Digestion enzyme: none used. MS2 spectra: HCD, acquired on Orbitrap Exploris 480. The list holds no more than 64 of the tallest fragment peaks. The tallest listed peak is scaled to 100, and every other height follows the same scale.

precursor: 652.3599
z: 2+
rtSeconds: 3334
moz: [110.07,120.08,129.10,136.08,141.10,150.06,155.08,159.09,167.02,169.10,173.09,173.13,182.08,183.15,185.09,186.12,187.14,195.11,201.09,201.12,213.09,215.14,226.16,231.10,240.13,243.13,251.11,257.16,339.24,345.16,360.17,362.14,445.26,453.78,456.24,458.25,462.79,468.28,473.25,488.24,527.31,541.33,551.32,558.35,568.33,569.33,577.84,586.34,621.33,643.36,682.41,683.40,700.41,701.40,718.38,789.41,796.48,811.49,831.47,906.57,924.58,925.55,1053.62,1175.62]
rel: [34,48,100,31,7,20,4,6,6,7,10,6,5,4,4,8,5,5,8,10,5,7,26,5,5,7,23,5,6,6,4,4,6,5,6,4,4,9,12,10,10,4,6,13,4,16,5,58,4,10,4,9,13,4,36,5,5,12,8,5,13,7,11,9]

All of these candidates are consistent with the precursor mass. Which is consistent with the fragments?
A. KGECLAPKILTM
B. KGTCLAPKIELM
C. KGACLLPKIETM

C

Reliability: confident, 99%
Annotation:
150.06: y1
251.11: y2
621.33: y5
718.38: y6
831.47: y7
1175.62: y11
186.12: b2
257.16: b3
360.17: b4
473.25: b5
586.34: b6
683.40: b7
811.49: b8
924.58: b9
462.79: b9++
1053.62: b10
527.31: b10++
577.84: b11++
362.14: y3-H2O
169.10: b2-NH3
240.13: b3-NH3
568.33: b6-H2O
453.78: b9-H2O++
569.33: b11-NH3++
445.26: a5
558.35: a6
643.36: p-H2O++
213.09: int ET-H2O
215.14: int IE-CO
226.16: int PK
231.10: int ET
243.13: int IE
339.24: int LPK
345.16: int GACL
468.28: int PKIE